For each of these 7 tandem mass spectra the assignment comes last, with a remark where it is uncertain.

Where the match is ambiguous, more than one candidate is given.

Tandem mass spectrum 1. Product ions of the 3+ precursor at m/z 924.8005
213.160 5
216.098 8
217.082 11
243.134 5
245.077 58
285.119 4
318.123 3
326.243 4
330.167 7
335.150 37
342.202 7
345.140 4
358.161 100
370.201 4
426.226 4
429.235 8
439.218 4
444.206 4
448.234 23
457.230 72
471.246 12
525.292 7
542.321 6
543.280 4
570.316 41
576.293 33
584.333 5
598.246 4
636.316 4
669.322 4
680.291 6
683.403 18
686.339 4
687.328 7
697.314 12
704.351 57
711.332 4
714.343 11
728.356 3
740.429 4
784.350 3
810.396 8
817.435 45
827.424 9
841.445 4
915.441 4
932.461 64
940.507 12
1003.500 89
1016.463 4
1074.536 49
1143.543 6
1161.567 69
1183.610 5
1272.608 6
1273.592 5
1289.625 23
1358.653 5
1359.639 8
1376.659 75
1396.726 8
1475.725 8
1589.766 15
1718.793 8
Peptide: DELVLLGNSLENVSQSAADIQQIC[Carbamidomethyl]R (near certain, 99%)
Precursor error: +1.3 ppm; Bonds covered: 18 of 24; Protein match: Large ribosomal subunit protein uL6 alpha-beta domain-containing protein (BJF96_g2285, A0A2J8ETP8); Taxon: Verticillium dahliae
What each peak is:
213.160 5 internal LV
216.098 8 internal SQ
217.082 11 a2
243.134 5 internal EL
245.077 58 b2
285.119 4 unknown
318.123 3 y2-NH3
326.243 4 internal LVL
330.167 7 a3
335.150 37 y2
342.202 7 internal ELV
345.140 4 internal SAAD
358.161 100 b3
370.201 4 unknown
426.226 4 unknown
429.235 8 a4
439.218 4 b4-H2O
444.206 4 internal NSLE
448.234 23 y3
457.230 72 b4
471.246 12 unknown
525.292 7 unknown
542.321 6 a5
543.280 4 unknown
570.316 41 b5
576.293 33 y4
584.333 5 unknown
598.246 4 unknown
636.316 4 y11-H2O^2
669.322 4 unknown
680.291 6 unknown
683.403 18 b6
686.339 4 unknown
687.328 7 y5-NH3
697.314 12 unknown
704.351 57 y5
711.332 4 unknown
714.343 11 unknown
728.356 3 unknown
740.429 4 unknown
784.350 3 unknown
810.396 8 unknown
817.435 45 y6
827.424 9 unknown
841.445 4 unknown
915.441 4 y7-NH3
932.461 64 y7
940.507 12 unknown
1003.500 89 y8
1016.463 4 unknown
1074.536 49 y9
1143.543 6 unknown
1161.567 69 y10
1183.610 5 b11
1272.608 6 y11-NH3
1273.592 5 unknown
1289.625 23 y11
1358.653 5 y12-H2O
1359.639 8 y12-NH3
1376.659 75 y12
1396.726 8 b13
1475.725 8 y13
1589.766 15 y14
1718.793 8 unknown

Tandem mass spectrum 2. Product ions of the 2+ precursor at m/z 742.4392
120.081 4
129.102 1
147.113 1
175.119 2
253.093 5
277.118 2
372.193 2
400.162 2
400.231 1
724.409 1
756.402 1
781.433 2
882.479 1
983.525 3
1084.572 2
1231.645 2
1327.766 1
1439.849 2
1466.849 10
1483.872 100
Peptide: RVNQAIALLTTGAR (toss-up, 60%)
What each peak is:
120.081 4 unknown
129.102 1 unknown
147.113 1 unknown
175.119 2 y1
253.093 5 unknown
277.118 2 unknown
372.193 2 unknown
400.162 2 unknown
400.231 1 unknown
724.409 1 unknown
756.402 1 unknown
781.433 2 unknown
882.479 1 unknown
983.525 3 unknown
1084.572 2 unknown
1231.645 2 unknown
1327.766 1 y13
1439.849 2 unknown
1466.849 10 unknown
1483.872 100 p

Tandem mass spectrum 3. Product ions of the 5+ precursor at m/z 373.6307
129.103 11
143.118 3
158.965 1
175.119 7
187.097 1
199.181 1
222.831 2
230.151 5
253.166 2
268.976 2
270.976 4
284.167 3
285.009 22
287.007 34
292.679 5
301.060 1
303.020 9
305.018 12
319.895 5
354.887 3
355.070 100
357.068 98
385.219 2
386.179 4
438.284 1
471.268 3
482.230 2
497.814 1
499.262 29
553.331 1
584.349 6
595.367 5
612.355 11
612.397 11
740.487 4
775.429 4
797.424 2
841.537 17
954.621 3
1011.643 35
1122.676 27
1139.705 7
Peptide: ILRDNIQGITKPAIRR (near certain, 99%)
Precursor error: +0.3 ppm; Bonds covered: 9 of 15; Protein match: Histone H4 (BJF96_g1698, A0A2J8CDB3); Taxon: Verticillium dahliae
What each peak is:
129.103 11 unknown
143.118 3 unknown
158.965 1 unknown
175.119 7 y1
187.097 1 unknown
199.181 1 a2
222.831 2 unknown
230.151 5 unknown
253.166 2 unknown
268.976 2 unknown
270.976 4 unknown
284.167 3 unknown
285.009 22 unknown
287.007 34 unknown
292.679 5 unknown
301.060 1 unknown
303.020 9 unknown
305.018 12 unknown
319.895 5 unknown
354.887 3 unknown
355.070 100 unknown
357.068 98 unknown
385.219 2 internal LRD
386.179 4 internal RDN
438.284 1 internal PAIR
471.268 3 unknown
482.230 2 unknown
497.814 1 y9-NH3^2
499.262 29 internal LRDN
553.331 1 unknown
584.349 6 y15^3
595.367 5 y5-NH3
612.355 11 b5
612.397 11 y5
740.487 4 y6
775.429 4 unknown
797.424 2 unknown
841.537 17 y7
954.621 3 y8
1011.643 35 y9
1122.676 27 y10-NH3
1139.705 7 y10

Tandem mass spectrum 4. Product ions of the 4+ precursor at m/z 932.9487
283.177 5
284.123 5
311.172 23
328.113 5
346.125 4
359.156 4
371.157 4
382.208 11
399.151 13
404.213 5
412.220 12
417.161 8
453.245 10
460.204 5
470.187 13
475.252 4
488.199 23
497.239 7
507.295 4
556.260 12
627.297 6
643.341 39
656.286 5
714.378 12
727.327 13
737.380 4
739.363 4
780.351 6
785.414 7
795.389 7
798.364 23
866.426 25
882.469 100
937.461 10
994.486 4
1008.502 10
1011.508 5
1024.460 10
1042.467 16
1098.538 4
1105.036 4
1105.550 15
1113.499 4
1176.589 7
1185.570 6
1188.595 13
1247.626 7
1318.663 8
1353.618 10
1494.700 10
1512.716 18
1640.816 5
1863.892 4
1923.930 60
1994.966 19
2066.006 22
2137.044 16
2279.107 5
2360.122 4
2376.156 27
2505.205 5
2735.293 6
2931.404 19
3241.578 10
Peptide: ETDAAPAAAPVTEEPAAAAAPADKPTESSEPAAPAAAADK (near certain, 99%)
Precursor error: -1.2 ppm; Bonds covered: 25 of 39; Protein match: Uncharacterized protein (BJF96_g7589, A0AA44WE92); Taxon: Verticillium dahliae
What each peak is:
283.177 5 unknown
284.123 5 internal PAD
311.172 23 internal AAPA
328.113 5 b3-H2O
346.125 4 b3
359.156 4 internal TDAA
371.157 4 unknown
382.208 11 internal PAAAA
399.151 13 b4-H2O
404.213 5 y4
412.220 12 internal PADK
417.161 8 b4
453.245 10 internal PAAAAA
460.204 5 a5
470.187 13 b5-H2O
475.252 4 y5
488.199 23 b5
497.239 7 internal PAAAAD
507.295 4 internal PAAAPV
556.260 12 internal PVTEE
627.297 6 unknown
643.341 39 y7
656.286 5 b7
714.378 12 y8
727.327 13 b8
737.380 4 unknown
739.363 4 unknown
780.351 6 b9-H2O
785.414 7 y9
795.389 7 unknown
798.364 23 b9
866.426 25 unknown
882.469 100 y10
937.461 10 unknown
994.486 4 b11
1008.502 10 unknown
1011.508 5 y11
1024.460 10 unknown
1042.467 16 unknown
1098.538 4 y12
1105.036 4 unknown
1105.550 15 unknown
1113.499 4 unknown
1176.589 7 unknown
1185.570 6 y13
1188.595 13 y26^2
1247.626 7 unknown
1318.663 8 unknown
1353.618 10 b14
1494.700 10 y16-H2O
1512.716 18 y16
1640.816 5 y17
1863.892 4 unknown
1923.930 60 y20
1994.966 19 y21
2066.006 22 y22
2137.044 16 y23
2279.107 5 y25
2360.122 4 unknown
2376.156 27 y26
2505.205 5 y27
2735.293 6 y29
2931.404 19 y31
3241.578 10 y35

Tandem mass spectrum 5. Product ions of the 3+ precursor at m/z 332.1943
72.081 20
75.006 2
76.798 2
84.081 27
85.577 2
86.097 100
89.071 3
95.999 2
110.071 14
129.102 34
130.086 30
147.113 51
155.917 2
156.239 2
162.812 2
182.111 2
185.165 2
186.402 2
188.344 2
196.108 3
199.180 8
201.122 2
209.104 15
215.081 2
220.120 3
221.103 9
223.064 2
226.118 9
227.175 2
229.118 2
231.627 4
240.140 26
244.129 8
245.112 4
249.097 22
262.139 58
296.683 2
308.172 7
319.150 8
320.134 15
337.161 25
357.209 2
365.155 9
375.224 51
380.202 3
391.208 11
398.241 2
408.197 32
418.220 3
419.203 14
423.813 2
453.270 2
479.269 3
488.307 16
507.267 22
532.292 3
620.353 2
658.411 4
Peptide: AQHAVILDK (near certain, 99%)
Precursor error: +0.3 ppm; Bonds covered: 7 of 8
What each peak is:
72.081 20 imm. V
75.006 2 unknown
76.798 2 unknown
84.081 27 imm. K-NH3
85.577 2 unknown
86.097 100 imm. L/I
89.071 3 unknown
95.999 2 unknown
110.071 14 imm. H
129.102 34 y1-H2O
130.086 30 y1-NH3
147.113 51 y1
155.917 2 unknown
156.239 2 unknown
162.812 2 unknown
182.111 2 unknown
185.165 2 unknown
186.402 2 unknown
188.344 2 unknown
196.108 3 unknown
199.180 8 internal IL-CO
201.122 2 internal LD-CO
209.104 15 internal HA
215.081 2 unknown
220.120 3 unknown
221.103 9 unknown
223.064 2 unknown
226.118 9 unknown
227.175 2 internal IL
229.118 2 internal LD
231.627 4 unknown
240.140 26 unknown
244.129 8 y2-H2O
245.112 4 y2-NH3
249.097 22 unknown
262.139 58 y2
296.683 2 unknown
308.172 7 internal HAV
319.150 8 b3-H2O
320.134 15 b3-NH3
337.161 25 b3
357.209 2 y3-H2O
365.155 9 unknown
375.224 51 y3
380.202 3 a4
391.208 11 unknown
398.241 2 y7^2
408.197 32 b4
418.220 3 unknown
419.203 14 unknown
423.813 2 unknown
453.270 2 unknown
479.269 3 a5
488.307 16 y4
507.267 22 b5
532.292 3 unknown
620.353 2 b6
658.411 4 y6

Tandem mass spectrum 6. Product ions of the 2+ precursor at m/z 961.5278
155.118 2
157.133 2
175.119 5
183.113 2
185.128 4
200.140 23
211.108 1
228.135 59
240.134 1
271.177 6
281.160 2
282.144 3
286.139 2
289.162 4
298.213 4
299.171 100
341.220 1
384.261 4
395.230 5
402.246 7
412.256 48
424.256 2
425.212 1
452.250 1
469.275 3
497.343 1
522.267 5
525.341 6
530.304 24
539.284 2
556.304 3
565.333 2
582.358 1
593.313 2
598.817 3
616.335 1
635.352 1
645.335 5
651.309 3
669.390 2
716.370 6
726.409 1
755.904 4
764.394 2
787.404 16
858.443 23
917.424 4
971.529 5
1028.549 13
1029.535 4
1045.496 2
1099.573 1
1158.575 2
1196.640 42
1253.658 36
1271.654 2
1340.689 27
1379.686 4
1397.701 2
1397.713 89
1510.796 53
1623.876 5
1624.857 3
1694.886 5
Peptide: NIAIIGSGPAGLAAADQLNR (near certain, 99%)
Precursor error: +1.5 ppm; Bonds covered: 18 of 19
What each peak is:
155.118 2 unknown
157.133 2 internal IA-CO
175.119 5 y1
183.113 2 unknown
185.128 4 internal IA
200.140 23 a2
211.108 1 b2-NH3
228.135 59 b2
240.134 1 unknown
271.177 6 a3
281.160 2 b3-H2O
282.144 3 b3-NH3
286.139 2 unknown
289.162 4 y2
298.213 4 internal IAI
299.171 100 b3
341.220 1 unknown
384.261 4 a4
395.230 5 b4-NH3
402.246 7 y3
412.256 48 b4
424.256 2 unknown
425.212 1 unknown
452.250 1 unknown
469.275 3 unknown
497.343 1 a5
522.267 5 unknown
525.341 6 b5
530.304 24 y4
539.284 2 unknown
556.304 3 unknown
565.333 2 b6-NH3
582.358 1 b6
593.313 2 unknown
598.817 3 y12^2
616.335 1 unknown
635.352 1 unknown
645.335 5 y5
651.309 3 unknown
669.390 2 b7
716.370 6 y6
726.409 1 b8
755.904 4 y16^2
764.394 2 unknown
787.404 16 y7
858.443 23 y8
917.424 4 unknown
971.529 5 y9
1028.549 13 y10
1029.535 4 unknown
1045.496 2 unknown
1099.573 1 y11
1158.575 2 unknown
1196.640 42 y12
1253.658 36 y13
1271.654 2 unknown
1340.689 27 y14
1379.686 4 y15-H2O
1397.701 2 unknown
1397.713 89 y15
1510.796 53 y16
1623.876 5 y17
1624.857 3 unknown
1694.886 5 unknown

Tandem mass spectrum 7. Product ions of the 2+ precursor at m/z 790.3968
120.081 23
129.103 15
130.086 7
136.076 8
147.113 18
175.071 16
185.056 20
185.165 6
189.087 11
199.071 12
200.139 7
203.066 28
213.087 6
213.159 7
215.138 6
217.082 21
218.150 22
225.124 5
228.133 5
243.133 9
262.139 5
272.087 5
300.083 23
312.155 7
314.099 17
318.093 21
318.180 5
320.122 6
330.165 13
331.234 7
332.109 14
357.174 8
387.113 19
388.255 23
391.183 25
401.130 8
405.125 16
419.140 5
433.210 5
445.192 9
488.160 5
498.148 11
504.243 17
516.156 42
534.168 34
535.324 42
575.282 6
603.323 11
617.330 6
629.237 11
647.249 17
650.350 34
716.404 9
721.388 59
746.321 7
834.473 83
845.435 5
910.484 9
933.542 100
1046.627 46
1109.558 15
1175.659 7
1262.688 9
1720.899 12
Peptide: DSDSEIVLADFGIAK (near certain, 99%)
Precursor error: +0.8 ppm; Bonds covered: 13 of 14; Protein match: calcium/calmodulin-dependent protein kinase (BJF96_g4720, A0A2J8FFQ5); Taxon: Verticillium dahliae
What each peak is:
120.081 23 imm. F
129.103 15 y1-H2O
130.086 7 y1-NH3
136.076 8 unknown
147.113 18 y1
175.071 16 a2
185.056 20 b2-H2O
185.165 6 internal IV-CO
189.087 11 internal SE-CO
199.071 12 internal SE-H2O
200.139 7 y2-H2O
203.066 28 b2
213.087 6 unknown
213.159 7 internal IV
215.138 6 internal EI-CO
217.082 21 internal SE
218.150 22 y2
225.124 5 internal EI-H2O
228.133 5 unknown
243.133 9 internal EI
262.139 5 unknown
272.087 5 unknown
300.083 23 b3-H2O
312.155 7 internal SEI-H2O
314.099 17 internal DSE-H2O
318.093 21 b3
318.180 5 internal FGI
320.122 6 internal DFG
330.165 13 internal SEI
331.234 7 y3
332.109 14 internal DSE
357.174 8 unknown
387.113 19 b4-H2O
388.255 23 y4
391.183 25 unknown
401.130 8 unknown
405.125 16 b4
419.140 5 internal SDSE
433.210 5 internal DFGI
445.192 9 internal DSEI
488.160 5 unknown
498.148 11 unknown
504.243 17 unknown
516.156 42 b5-H2O
534.168 34 b5
535.324 42 y5
575.282 6 unknown
603.323 11 unknown
617.330 6 unknown
629.237 11 b6-H2O
647.249 17 b6
650.350 34 y6
716.404 9 unknown
721.388 59 y7
746.321 7 b7
834.473 83 y8
845.435 5 unknown
910.484 9 unknown
933.542 100 y9
1046.627 46 y10
1109.558 15 unknown
1175.659 7 y11
1262.688 9 y12
1720.899 12 unknown

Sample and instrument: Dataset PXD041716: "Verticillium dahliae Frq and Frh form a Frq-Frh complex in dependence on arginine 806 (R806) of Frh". Sample species: Verticillium dahliae JR2. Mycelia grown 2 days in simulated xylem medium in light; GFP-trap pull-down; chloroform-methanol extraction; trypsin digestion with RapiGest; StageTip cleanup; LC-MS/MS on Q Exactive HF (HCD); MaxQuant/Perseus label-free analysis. Protein digestion was performed with trypsin. The experiment used Q Exactive HF as its mass spectrometer. Charge deconvolution was applied to those fragments whose charge was readable.